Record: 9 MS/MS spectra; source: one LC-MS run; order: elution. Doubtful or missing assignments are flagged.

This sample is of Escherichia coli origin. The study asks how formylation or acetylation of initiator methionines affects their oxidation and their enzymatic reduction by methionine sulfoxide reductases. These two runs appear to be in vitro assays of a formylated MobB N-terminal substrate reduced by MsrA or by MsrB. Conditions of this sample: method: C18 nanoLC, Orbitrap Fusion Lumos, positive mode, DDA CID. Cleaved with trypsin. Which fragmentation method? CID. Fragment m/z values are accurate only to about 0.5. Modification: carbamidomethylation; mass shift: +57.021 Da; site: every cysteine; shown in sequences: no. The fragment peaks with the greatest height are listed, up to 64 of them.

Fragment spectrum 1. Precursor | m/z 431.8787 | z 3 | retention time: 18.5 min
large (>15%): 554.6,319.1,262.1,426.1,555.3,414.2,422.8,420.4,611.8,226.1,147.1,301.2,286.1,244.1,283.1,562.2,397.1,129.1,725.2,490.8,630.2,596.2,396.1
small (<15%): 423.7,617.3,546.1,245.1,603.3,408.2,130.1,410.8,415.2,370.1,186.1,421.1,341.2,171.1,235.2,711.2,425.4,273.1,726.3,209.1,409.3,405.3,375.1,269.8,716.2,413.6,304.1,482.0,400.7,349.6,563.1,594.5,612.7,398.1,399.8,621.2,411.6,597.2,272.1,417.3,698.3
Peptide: not identified
Observed mass: 1292.614 Da

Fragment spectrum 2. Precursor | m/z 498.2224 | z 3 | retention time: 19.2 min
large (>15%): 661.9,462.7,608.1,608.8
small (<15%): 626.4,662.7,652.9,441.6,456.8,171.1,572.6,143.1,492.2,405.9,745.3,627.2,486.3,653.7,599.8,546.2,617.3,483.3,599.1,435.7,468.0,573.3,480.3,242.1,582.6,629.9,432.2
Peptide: GIASM[+15.9949]H[+15.9949]CSANVGEK (likely)
Observed mass: 1491.645 Da
Peak assignments:
mz,ion
143.1,a2
171.1,b2
441.6,y12+++
492.2,parent-H2O+++
626.4,y11++
652.9,y12-H2O++
661.9,y12++

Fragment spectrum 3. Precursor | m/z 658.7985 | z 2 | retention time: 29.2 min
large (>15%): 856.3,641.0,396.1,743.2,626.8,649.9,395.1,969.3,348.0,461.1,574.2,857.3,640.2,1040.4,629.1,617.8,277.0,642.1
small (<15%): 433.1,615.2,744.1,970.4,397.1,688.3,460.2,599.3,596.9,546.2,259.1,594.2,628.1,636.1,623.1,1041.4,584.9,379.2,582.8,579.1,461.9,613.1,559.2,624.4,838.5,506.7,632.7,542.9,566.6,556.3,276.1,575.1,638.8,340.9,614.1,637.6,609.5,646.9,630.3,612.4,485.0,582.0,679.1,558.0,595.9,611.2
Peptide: M[+15.9949]EAIINSM[+31.9898]TMK (likely) or M[+15.9949]EAIINSMTM[+31.9898]K (unlikely)
Observed mass: 1315.582 Da
Peak assignments under the best match:
mz,ion
259.1,b2-H2O
277.0,b2
348.0,b3
379.2,y3
433.1,a4
461.1,b4
461.9,b4 isotope
546.2,a5
556.3,b5-H2O
574.2,b5
575.1,b5 isotope
611.2,y5-H2O
629.1,y5
630.3,y5 isotope
649.9,parent-H2O++
688.3,b6
743.2,y6
744.1,y6 isotope
856.3,y7
857.3,y7 isotope
969.3,y8
970.4,y8 isotope
1040.4,y9
1041.4,y9 isotope

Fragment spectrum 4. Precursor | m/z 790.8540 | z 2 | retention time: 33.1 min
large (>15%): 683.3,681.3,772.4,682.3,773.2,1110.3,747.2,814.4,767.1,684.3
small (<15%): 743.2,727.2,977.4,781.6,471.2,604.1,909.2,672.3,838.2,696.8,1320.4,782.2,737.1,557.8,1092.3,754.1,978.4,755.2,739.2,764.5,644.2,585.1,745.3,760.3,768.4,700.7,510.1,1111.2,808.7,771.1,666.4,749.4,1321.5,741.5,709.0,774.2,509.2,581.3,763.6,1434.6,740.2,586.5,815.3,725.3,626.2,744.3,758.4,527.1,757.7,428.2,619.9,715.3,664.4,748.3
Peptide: STM[+31.9898]DHYAASNPLNK (probable)
Elemental formula: C65H101N19O25S
Error: -0.1 ppm
Share of listed intensity explained: 35%
Backbone bonds with an ion: 11 of 13
Observed mass: 1579.693 Da
Peak assignments:
mz,ion
471.2,y4
557.8,y10++
585.1,y5
604.1,b5
672.3,y6
696.8,y12++
725.3,y7-H2O
739.2,a6
743.2,y7
744.3,y7 isotope
747.2,y13++
767.1,b6
781.6,parent-H2O++
814.4,y8
815.3,y8 isotope
838.2,b7
909.2,b8
977.4,y9
1092.3,b10-H2O
1110.3,b10
1111.2,b10 isotope
1320.4,b12
1321.5,b12 isotope
1434.6,b13

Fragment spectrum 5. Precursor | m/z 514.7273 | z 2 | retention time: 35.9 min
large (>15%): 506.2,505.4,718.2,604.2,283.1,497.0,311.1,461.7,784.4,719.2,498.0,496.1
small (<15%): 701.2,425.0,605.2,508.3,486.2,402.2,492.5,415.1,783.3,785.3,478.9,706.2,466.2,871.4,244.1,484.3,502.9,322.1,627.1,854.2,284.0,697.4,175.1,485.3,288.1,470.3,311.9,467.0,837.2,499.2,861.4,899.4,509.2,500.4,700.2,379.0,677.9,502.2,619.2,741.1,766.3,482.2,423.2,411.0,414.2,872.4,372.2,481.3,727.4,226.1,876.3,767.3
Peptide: M[+31.9898]FNSDNLR (probable)
Elemental formula: C41H65N13O16S
Error: +0.7 ppm
Share of listed intensity explained: 47%
Backbone bonds with an ion: 5 of 7
Observed mass: 1027.440 Da
Peak assignments:
mz,ion
175.1,y1
283.1,a2
288.1,y2
311.1,b2
402.2,y3
425.0,b3
499.2,y4-H2O
505.4,parent-H2O++
604.2,y5
605.2,y5 isotope
627.1,b5
700.2,y6-H2O
701.2,y6-NH3
718.2,y6
719.2,y6 isotope
741.1,b6
837.2,b7-NH3
854.2,b7

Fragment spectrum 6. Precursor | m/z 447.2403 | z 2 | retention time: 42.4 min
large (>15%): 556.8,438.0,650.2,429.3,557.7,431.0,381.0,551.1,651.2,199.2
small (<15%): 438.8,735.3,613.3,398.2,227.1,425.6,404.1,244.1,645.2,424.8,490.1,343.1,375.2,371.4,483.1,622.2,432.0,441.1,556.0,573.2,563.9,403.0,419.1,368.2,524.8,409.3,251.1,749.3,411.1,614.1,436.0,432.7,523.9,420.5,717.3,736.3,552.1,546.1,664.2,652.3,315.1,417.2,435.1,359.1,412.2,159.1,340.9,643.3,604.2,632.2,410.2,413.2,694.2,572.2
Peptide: not identified
Observed mass: 892.466 Da

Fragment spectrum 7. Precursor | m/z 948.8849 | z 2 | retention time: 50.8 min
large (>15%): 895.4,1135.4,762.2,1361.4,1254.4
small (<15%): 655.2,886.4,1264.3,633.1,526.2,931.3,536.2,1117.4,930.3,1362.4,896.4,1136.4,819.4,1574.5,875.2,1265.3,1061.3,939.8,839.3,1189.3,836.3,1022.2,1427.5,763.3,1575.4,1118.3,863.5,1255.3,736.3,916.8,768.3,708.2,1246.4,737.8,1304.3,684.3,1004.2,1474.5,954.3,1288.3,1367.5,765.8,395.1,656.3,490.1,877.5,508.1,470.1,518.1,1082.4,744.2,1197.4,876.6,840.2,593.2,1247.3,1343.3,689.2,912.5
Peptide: GSDYIGDQDAIEYM[+31.9898]CK (probable)
Elemental formula: C78H117N19O32S2
Error: -0.1 ppm
Share of listed intensity explained: 43%
Backbone bonds with an ion: 9 of 15
Observed mass: 1895.755 Da
Peak assignments:
mz,ion
395.1,a4
470.1,y3
508.1,a5
518.1,b5-H2O
536.2,b5
593.2,b6
633.1,y4
708.2,b7
737.8,y12++
744.2,y5-H2O
762.2,y5
763.3,y5 isotope
836.3,b8
875.2,y6
939.8,parent-H2O++
1004.2,b10-H2O
1022.2,b10
1061.3,y8
1117.4,b11-H2O
1135.4,b11
1136.4,b11 isotope
1189.3,y9
1246.4,b12-H2O
1264.3,b12
1265.3,b12 isotope
1304.3,y10
1343.3,y11-H2O
1361.4,y11
1362.4,y11 isotope
1427.5,b13
1474.5,y12

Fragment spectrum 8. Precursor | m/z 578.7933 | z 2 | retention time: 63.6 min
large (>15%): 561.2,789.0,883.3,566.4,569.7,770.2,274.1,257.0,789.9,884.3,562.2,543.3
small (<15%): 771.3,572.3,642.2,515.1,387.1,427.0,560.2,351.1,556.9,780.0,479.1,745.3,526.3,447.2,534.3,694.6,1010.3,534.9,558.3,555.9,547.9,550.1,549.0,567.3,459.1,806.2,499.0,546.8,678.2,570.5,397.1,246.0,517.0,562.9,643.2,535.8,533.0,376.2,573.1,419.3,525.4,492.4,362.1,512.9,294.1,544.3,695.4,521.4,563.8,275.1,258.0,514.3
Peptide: AW[+15.9949]IQYQGFK (likely)
Observed mass: 1155.572 Da
Peak assignments:
mz,ion
246.0,a2
274.1,b2
294.1,y2
351.1,y3
387.1,b3
479.1,y4
515.1,b4
543.3,y8++
569.7,parent-H2O++
642.2,y5
643.2,y5 isotope
678.2,b5
770.2,y6
771.3,y6 isotope
806.2,b6
883.3,y7
884.3,y7 isotope
1010.3,b8

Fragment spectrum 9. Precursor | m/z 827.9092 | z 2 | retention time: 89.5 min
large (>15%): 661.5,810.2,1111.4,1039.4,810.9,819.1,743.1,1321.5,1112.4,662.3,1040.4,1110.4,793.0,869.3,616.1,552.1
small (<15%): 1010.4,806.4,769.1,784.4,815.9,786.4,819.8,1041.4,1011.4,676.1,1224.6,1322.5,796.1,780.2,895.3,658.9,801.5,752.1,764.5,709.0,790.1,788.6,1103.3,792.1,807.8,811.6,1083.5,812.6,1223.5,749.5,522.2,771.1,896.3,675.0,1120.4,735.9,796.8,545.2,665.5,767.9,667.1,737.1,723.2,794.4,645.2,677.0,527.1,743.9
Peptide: N[+0.9840]GSTAIAGIM[+15.9949]AESFLR (possible)
Observed mass: 1653.804 Da
Peak assignments:
mz,ion
522.2,y4
527.1,b6-H2O
545.2,b6
616.1,b7
645.2,a8
786.4,b9
869.3,y7
1039.4,y9
1040.4,y9 isotope
1110.4,y10
1223.5,y11